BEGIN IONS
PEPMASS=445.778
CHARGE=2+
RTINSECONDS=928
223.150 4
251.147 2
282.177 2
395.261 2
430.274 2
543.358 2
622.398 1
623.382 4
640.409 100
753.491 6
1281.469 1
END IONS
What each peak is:
| m/z | ion |
|---|---|
| 430.274 | y_4 |
| 543.358 | y_5 |
| 640.409 | y_6 |
| 753.491 | y_7 |
| 251.147 | b_2 |
| 623.382 | y_6-NH3 |
| 282.177 | internal PIA |
| 395.261 | internal IPIA |
Best hit: HIPIAIAR
Certainty: 0.99
Share of listed intensity explained: 95%
Source protein: Plasma membrane ATPase (PDIGIT_LOCUS4221, A0A9W4U9B9)
Residues: 365-372
Neutral mass: 889.541 Da
Stretches of unproven order: A5-R8

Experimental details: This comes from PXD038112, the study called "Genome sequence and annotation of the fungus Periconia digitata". The analysed material came from Periconia digitata. Sample conditions: strain: Y3 (CNCM I-4278); material: mycelium. The protease here was trypsin. Note that the instrument was timsTOF Pro.